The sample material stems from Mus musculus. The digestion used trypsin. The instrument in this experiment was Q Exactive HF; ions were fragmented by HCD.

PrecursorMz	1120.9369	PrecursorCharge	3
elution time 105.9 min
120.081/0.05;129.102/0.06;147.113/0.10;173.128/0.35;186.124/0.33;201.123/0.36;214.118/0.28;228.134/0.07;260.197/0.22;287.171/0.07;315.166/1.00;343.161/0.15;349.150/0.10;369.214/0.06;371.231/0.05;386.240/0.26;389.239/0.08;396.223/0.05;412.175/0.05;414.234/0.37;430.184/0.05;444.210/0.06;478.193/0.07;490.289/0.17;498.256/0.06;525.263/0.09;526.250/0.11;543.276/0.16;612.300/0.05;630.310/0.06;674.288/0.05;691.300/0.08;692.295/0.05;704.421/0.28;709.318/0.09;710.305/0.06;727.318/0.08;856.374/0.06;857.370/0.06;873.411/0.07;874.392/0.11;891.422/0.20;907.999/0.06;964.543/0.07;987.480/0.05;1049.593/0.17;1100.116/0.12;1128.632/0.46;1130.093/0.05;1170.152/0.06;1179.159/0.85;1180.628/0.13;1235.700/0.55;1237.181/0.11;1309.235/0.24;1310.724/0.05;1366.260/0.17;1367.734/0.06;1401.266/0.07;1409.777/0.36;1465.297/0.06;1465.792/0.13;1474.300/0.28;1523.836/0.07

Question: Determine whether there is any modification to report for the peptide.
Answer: No, there is none to report.

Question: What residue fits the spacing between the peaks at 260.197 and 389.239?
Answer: The interval measures 129.042 and matches glutamate (E), residue mass 129.043.

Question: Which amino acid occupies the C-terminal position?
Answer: Residue: lysine (K).

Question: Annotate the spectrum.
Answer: 147.113 y1 | 260.197 y2 | 389.239 y3 | 490.289 y4 | 704.421 y6 | 907.999 y16^2 | 964.543 y17^2 | 1049.593 y19^2 | 1100.116 y20^2 | 1128.632 y21^2 | 1179.159 y22^2 | 1235.700 y23^2 | 1309.235 y24^2 | 1366.260 y25^2 | 1409.777 y26^2 | 1474.300 y27^2 | 1523.836 y28^2 | 201.123 b2 | 315.166 b3 | 414.234 b4 | 543.276 b5 | 630.310 b6 | 891.422 b8 | 129.102 y1-18 | 371.231 y3-18 | 1170.152 y22-18^2 | 1401.266 y26-17^2 | 1465.297 y27-18^2 | 1465.792 y27-17^2 | 396.223 b4-18 | 525.263 b5-18 | 526.250 b5-17 | 612.300 b6-18 | 727.318 b7-17 | 873.411 b8-18 | 874.392 b8-17 | 987.480 b9-17 | 173.128 a2 | 287.171 a3 | 386.240 a4 | 186.124 NV-28 internal | 214.118 NV internal | 228.134 LN internal | 343.161 NVE internal | 349.150 SNF internal | 444.210 NDTL internal | 478.193 ESNF internal | 120.081 immonium F

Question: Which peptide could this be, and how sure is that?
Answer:
* SLNVESNFITGTGILALVEALRENDTLTEIK [99%]

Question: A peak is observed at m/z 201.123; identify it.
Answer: Identity of m/z 201.123: b2 - the first 2 residues (SL), charge 1+.

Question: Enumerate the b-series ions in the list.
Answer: b2, b3, b4, b5, b6 and b8.